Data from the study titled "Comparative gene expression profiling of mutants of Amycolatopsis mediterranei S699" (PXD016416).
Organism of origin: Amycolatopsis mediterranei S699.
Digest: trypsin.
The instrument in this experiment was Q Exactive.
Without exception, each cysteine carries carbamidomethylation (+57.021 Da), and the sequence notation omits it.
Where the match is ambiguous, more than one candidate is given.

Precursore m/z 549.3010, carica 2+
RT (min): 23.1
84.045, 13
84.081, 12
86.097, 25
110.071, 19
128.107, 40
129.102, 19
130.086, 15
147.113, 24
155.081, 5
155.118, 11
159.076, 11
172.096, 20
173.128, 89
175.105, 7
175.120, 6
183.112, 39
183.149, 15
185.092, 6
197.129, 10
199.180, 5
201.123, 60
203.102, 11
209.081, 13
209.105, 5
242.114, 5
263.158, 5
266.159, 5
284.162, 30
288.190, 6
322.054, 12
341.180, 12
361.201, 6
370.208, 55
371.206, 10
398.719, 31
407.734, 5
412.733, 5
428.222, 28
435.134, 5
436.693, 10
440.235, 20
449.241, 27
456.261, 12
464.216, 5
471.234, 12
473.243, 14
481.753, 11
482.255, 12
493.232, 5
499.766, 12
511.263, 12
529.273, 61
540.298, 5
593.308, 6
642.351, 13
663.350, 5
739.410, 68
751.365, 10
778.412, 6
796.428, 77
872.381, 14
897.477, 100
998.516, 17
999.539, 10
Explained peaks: immonium K-NH3 = 84.081, immonium L/I = 86.097, immonium H = 110.071, y1-H2O = 129.102, y1-NH3 = 130.086, y1 = 147.113, int. GP = 155.081, int. TG = 159.076, a2 = 173.128, int. TT-CO = 175.105, b2-H2O = 183.112, int. TT-H2O = 185.092, b2 = 201.123, int. TT = 203.102, y2-H2O = 266.159, b3-H2O = 284.162, b4-H2O = 341.180, y7-H2O++ = 361.201, y7++ = 370.208, y3 = 371.206, y8++ = 398.719, y4 = 428.222, y9-H2O++ = 440.235, y9++ = 449.241, y10++ = 499.766, y5-H2O = 511.263, y5 = 529.273, precursor-H2O++ = 540.298, y6 = 642.351, y7 = 739.410, y8-H2O = 778.412, y8 = 796.428, y9 = 897.477, y10 = 998.516
First choice: VTTGPITGSHK, almost certain
Modified residues: none | Bond coverage: 9 of 10 | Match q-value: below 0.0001 | Source protein: Phosphomethylpyrimidine synthase (thiC, A0A9R0P6K7) | Location: 3-13 | Measured neutral mass: 1096.587 Da | Order not fixed by the main ion series: S9-H10